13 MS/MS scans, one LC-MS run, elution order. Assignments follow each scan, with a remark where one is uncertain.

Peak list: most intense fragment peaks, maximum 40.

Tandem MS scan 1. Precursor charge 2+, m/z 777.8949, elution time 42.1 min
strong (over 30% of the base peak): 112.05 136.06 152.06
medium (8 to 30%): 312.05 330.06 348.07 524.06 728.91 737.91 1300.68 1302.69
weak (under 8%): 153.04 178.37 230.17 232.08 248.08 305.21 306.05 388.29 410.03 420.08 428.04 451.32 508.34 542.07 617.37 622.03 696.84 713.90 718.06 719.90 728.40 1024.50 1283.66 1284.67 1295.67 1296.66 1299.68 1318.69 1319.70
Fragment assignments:
y1 +K(+304.21) 451.32
b3-H3PO4 617.37
precursor-H3PO4(2+) 728.91
whole tag 305.21
Assignment: (+304.21)-RS(+79.97)SEEMK(+304.21) (45%); alternatively (+304.21)-RSS(+79.97)EEMK(+304.21) (45%)
Neutral mass: 1553.775 Da

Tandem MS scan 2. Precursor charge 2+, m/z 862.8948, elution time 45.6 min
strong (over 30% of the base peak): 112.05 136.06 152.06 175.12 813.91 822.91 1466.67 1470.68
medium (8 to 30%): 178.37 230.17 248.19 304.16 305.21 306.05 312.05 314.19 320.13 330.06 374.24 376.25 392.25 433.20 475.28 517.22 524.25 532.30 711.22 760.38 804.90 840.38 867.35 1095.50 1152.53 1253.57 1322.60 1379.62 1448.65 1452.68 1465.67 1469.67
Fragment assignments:
y1 +R 175.12
y4 +AYD 524.25
y8 840.38
y11 +PGT 1095.50
y12 +G 1152.53
y13 +T 1253.57
b2-H3PO4 475.28
b3-H3PO4 532.30
precursor-H3PO4(2+) 813.91
whole tag 305.21
Assignment: (+304.21)-S(+79.97)TGPGTGTGTAYDR (80%); alternatively (+304.21)-ST(+79.97)GPGTGTGTAYDR (5%)
Organism: Mus musculus
Neutral mass: 1723.775 Da

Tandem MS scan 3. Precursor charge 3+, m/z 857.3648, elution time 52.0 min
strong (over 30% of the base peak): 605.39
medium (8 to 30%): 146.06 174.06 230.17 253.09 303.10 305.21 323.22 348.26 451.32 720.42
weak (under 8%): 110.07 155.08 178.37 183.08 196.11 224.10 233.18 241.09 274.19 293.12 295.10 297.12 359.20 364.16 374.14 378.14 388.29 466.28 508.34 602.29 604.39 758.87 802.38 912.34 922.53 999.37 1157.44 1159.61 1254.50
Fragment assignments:
y1 +K(+304.21) 451.32
y2 +G 508.34
y3 +P 605.39
y4 +D 720.42
y12(2+) 758.87
y13(2+) +S 802.38
b1 +(+42.01)-M 174.06
b2 +E 303.10
b3 +A 374.14
a1 146.06
internal PG 155.08
internal HD 253.09
imm H 110.07
whole tag 305.21
Assignment: (+42.01)-MEANGS(+79.97)PGTSGSANDSQHDPGK(+304.21) (80%); alternatively (+42.01)-MEANGSPGT(+79.97)SGSANDSQHDPGK(+304.21) (5%)
Neutral mass: 2569.073 Da

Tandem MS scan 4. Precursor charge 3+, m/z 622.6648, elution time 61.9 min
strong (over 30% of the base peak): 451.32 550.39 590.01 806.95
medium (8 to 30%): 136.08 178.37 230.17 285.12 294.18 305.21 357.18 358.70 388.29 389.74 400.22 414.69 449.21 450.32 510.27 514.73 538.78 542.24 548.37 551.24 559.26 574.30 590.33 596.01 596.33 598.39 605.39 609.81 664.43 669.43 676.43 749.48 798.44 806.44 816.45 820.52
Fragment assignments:
y1 +K(+304.21) 451.32
y2 +V 550.39
y5 +GAA 749.48
y6 +A 820.52
b7(2+) 559.26
b3-H3PO4(2+) 294.18
b4-H3PO4(2+) 358.70
b5-H2O(2+) 449.21
b6-H2O(2+) 514.73
b7-H3PO4(2+) 510.27
b8-H3PO4(2+) 538.78
b9-H3PO4(2+) 574.30
b10-H3PO4(2+) 609.81
precursor-H3PO4(3+) 590.01
whole tag 305.21
Assignment: (+304.21)-RGS(+79.97)ETMAGAAVK(+304.21) (99%)
Calculated monoisotopic mass: 1864.9727 Da
Organism: Mus musculus
Neutral mass: 1864.973 Da

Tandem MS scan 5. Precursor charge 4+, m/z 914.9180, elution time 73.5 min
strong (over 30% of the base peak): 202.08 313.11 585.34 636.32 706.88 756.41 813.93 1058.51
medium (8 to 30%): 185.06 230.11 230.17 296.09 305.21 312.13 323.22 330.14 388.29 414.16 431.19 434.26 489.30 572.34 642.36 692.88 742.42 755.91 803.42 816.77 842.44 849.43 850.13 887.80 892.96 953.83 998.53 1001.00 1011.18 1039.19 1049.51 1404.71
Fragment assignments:
b1 +(+304.21)-E 434.26
b3 +SD 636.32
b5(2+) +TK(+304.21) 585.34
b6(2+) +N 642.36
b7(2+) +E 706.88
b8(2+) +V 756.41
y2-H3PO4 202.08
y3-H3PO4 330.14
y4-H3PO4 431.19
whole tag 305.21
Assignment: (+304.21)-ESDTK(+304.21)NEVNGTS(+79.97)EDIK(+304.21)SEGDTQS(+79.97)N (35%); alternatively (+304.21)-ESDTK(+304.21)NEVNGTSEDIK(+304.21)S(+79.97)EGDTQS(+79.97)N (35%); alternatively (+304.21)-ESDTK(+304.21)NEVNGT(+79.97)SEDIK(+304.21)SEGDTQS(+79.97)N (15%)
Organism: Mus musculus
Neutral mass: 3655.643 Da

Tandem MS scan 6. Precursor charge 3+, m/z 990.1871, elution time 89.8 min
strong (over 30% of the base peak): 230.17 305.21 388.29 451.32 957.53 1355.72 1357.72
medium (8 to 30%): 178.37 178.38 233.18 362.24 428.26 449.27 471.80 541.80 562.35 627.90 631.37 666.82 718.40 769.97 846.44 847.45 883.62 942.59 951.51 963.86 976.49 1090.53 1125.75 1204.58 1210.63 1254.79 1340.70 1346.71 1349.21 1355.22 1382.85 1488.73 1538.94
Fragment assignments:
y1 +K(+304.21) 451.32
y2 +K(+304.21) 883.62
y4 +EL 1125.75
y5 +E 1254.79
y5(2+) 627.90
y6 +Q 1382.85
y8 +GV 1538.94
y8(2+) 769.97
b1 +(+304.21)-G 362.24
b2 +S 449.27
b3 +L 562.35
b4-H3PO4 631.37
b5-H3PO4 718.40
b6-H3PO4 847.45
b7-H3PO4 976.49
b8-H3PO4 1090.53
b9-H3PO4 1204.58
b12-H3PO4 1488.73
b17-H3PO4(2+) 1210.63
precursor-H3PO4(3+) 957.53
whole tag 305.21
Assignment: (+304.21)-GSLS(+79.97)SEENNQGVQEELK(+304.21)K(+304.21) (60%); alternatively (+304.21)-GSLSS(+79.97)EENNQGVQEELK(+304.21)K(+304.21) (40%)
Organism: Mus musculus
Neutral mass: 2967.539 Da

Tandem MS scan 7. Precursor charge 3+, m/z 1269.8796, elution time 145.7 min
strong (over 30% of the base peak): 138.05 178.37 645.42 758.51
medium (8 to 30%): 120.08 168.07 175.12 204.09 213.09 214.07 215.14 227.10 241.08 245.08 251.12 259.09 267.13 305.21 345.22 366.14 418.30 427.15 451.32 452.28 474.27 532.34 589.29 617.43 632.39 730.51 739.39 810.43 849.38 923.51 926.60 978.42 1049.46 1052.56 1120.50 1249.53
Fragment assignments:
y1 +R 175.12
y3 +AV 345.22
y4 +E 474.27
y5 +D 589.29
y7 +ME 849.38
y8 +E 978.42
y9 +A 1049.46
y10 +A 1120.50
y11 +E 1249.53
b1 +(+304.21)-L 418.30
b3 +GG 532.34
b4 +L 645.42
b5 +L 758.51
b7 +PA 926.60
a4 617.43
a5 730.51
internal PE 227.10
internal DE 245.08
whole tag 305.21
Assignment: (+304.21)-LGGLLPAGGENGPEAT(+79.97)DVS(+79.97)DEDEAAEMEDEAVR (90%)
Calculated monoisotopic mass: 3806.6080 Da
Organism: Mus musculus
Neutral mass: 3806.617 Da

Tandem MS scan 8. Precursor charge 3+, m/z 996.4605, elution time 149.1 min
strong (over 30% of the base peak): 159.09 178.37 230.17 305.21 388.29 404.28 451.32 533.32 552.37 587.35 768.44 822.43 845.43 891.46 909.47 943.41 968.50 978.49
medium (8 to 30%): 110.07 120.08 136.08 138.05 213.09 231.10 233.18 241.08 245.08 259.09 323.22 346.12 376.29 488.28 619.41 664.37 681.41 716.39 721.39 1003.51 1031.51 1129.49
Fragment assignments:
y1 +K(+304.21) 451.32
y2 +T 552.37
y3 +E 681.41
y4 +S 768.44
b5 943.41
b6 +W 1129.49
b2-H3PO4 488.28
b3-H3PO4 587.35
b4-H3PO4 716.39
b5-H3PO4 845.43
b6-H3PO4 1031.51
internal TED 346.12
imm W 159.09
whole tag 305.21
Assignment: (+304.21)-NS(+79.97)VEEWTTEDWTEDLSETK(+304.21) (99%)
Calculated monoisotopic mass: 2986.3618 Da
Organism: Mus musculus
Neutral mass: 2986.360 Da

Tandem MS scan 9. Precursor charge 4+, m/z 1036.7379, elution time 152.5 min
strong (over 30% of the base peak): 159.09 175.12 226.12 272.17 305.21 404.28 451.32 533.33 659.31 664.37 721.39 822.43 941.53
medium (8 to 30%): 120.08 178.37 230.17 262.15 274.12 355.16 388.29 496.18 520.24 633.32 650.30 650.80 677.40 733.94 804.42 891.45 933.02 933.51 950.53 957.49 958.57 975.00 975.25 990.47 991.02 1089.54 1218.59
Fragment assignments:
y1 +R 175.12
y2 +P 272.17
b1 +(+304.21)-V 404.28
b2 +E 533.33
b3 +M 664.37
b4 +G 721.39
b5 +T 822.43
y6-H3PO4 958.57
y14-H3PO4(2+) 941.53
b5-H2O 804.42
b6-H2O 891.45
internal PQ 226.12
internal SW 274.12
internal PQE 355.16
imm W 159.09
whole tag 305.21
Assignment: (+304.21)-VEMGTSS(+79.97)QNDVDMSWIPQETLNQINK(+304.21)AS(+79.97)PR (35%); alternatively (+304.21)-VEMGTS(+79.97)SQNDVDMSWIPQETLNQINK(+304.21)AS(+79.97)PR (25%); alternatively (+304.21)-VEMGTSSQNDVDMS(+79.97)WIPQETLNQINK(+304.21)AS(+79.97)PR (25%)
Organism: Mus musculus
Neutral mass: 4142.922 Da

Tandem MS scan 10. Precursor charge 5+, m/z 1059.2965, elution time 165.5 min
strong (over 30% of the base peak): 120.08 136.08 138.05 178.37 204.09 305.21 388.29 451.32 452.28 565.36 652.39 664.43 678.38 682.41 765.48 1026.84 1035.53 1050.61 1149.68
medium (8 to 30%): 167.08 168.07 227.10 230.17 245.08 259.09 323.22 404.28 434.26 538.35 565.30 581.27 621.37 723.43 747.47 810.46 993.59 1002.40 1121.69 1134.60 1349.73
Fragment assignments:
y1 +K(+304.21) 451.32
y3 +SN 652.39
y4 +A 723.43
y5 +S 810.46
y10 1349.73
b1 +(+304.21)-F 452.28
b2 +I 565.36
b3 +V 664.43
b4 +T 765.48
b6 +LD 993.59
b7 +G 1050.61
b8 +V 1149.68
b4-H2O 747.47
a8 1121.69
internal EE 259.09
internal GMK(+304.21) 621.37
imm F 120.08
imm Y 136.08
whole tag 305.21
Assignment: (+304.21)-FIVTLDGVPS(+79.97)PPGYMS(+79.97)DQEEEMC(+57.02)FEGMK(+304.21)PVNQTSASNK(+304.21) (60%); alternatively (+304.21)-FIVTLDGVPS(+79.97)PPGY(+79.97)MSDQEEEMC(+57.02)FEGMK(+304.21)PVNQTSASNK(+304.21) (15%); alternatively (+304.21)-FIVTLDGVPS(+79.97)PPGYMSDQEEEMC(+57.02)FEGMK(+304.21)PVNQT(+79.97)SASNK(+304.21) (5%)
Organism: Mus musculus
Neutral mass: 5291.446 Da

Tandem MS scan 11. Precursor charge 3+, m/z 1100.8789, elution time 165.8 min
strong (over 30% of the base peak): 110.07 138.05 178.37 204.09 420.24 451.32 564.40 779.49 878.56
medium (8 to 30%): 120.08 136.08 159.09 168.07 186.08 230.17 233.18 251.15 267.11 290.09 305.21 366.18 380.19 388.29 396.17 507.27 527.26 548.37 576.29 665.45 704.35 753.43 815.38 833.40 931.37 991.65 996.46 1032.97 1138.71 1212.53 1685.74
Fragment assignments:
y1 +K(+304.21) 451.32
y2 +L 564.40
y3 +T 665.45
y4 +N 779.49
y5 +V 878.56
y6 +L 991.65
y7 +F 1138.71
b1 +(+304.21)-D 420.24
b2 +S 507.27
b5 +S(+79.97)QE 931.37
b3-H3PO4 576.29
b4-H3PO4 704.35
b5-H3PO4 833.40
b6-H3PO4 996.46
b8-H3PO4 1212.53
b13-H3PO4 1685.74
b16-H3PO4(2+) 1032.97
internal LH 251.15
internal HE 267.11
internal DLH 366.18
internal LHE 380.19
internal LHEF 527.26
imm H 110.07
imm F 120.08
imm Y 136.08
whole tag 305.21
Assignment: (+304.21)-DSS(+79.97)QEYTDSTGIDLHEFLVNTLK(+304.21) (98%)
Calculated monoisotopic mass: 3299.6096 Da
Neutral mass: 3299.615 Da

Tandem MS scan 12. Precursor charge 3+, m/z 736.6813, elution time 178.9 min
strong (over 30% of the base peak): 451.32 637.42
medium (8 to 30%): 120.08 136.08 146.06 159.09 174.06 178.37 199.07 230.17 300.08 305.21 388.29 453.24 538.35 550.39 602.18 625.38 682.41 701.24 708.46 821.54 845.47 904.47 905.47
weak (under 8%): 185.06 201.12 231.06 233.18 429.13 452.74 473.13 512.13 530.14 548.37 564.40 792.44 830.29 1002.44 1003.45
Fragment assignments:
y1 +K(+304.21) 451.32
y2 +V 550.39
y3 +S 637.42
y4 +A 708.46
y5 +L 821.54
b1 +(+42.01)-M 174.06
b4-H3PO4 473.13
b5-H3PO4 602.18
b6-H3PO4 701.24
b7-H3PO4 830.29
a1 146.06
internal SI 201.12
internal DD 231.06
whole tag 305.21
Assignment: (+42.01)-MDDS(+79.97)EVESTASILASVK(+304.21) (95%)
Calculated monoisotopic mass: 2207.0241 Da
Neutral mass: 2207.022 Da

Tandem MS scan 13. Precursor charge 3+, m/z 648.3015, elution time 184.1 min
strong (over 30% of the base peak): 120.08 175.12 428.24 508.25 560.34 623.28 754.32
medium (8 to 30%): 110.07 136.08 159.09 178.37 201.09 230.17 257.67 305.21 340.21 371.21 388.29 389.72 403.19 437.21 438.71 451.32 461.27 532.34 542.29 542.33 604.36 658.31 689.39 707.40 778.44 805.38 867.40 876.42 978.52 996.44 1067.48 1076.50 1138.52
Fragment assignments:
y1 +R 175.12
y3 +FD 437.21
y4 +A 508.25
y5 +D 623.28
y6 +M 754.32
y7 +I 867.40
y8 +E 996.44
y9 +A 1067.48
y10 +A 1138.52
b3 +(+304.21)-SS(+79.97)V 658.31
b4 +F 805.38
b5 +A 876.42
b7 +AE 1076.50
b2-H3PO4 461.27
b3-H3PO4 560.34
b4-H3PO4 707.40
b5-H3PO4 778.44
b7-H3PO4 978.52
internal AE 201.09
imm F 120.08
whole tag 305.21
Assignment: (+304.21)-SS(+79.97)VFAAEIMDAFDR (55%); alternatively (+304.21)-S(+79.97)SVFAAEIMDAFDR (40%)
Organism: Mus musculus
Neutral mass: 1941.883 Da

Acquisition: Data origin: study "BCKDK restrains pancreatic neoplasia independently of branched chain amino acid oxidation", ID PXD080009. Sample origin: Mus musculus. Mouse pancreas tissue from a KRAS G12D PanIN model was analysed to study the role of BCKDK and BCKDH complex loss in pancreatic neoplasia. Phosphopeptides were enriched and quantified with TMT 16-plex labelling. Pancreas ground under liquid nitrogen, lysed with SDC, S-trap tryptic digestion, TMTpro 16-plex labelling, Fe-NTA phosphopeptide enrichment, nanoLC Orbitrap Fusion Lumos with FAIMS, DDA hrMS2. Experimental condition: material: pancreas tissue; extract: phosphopeptide enrichment (Fe-NTA). The proteins underwent trypsin digestion. The fragmentation method was HCD, and the measurements were made on Orbitrap Fusion Lumos.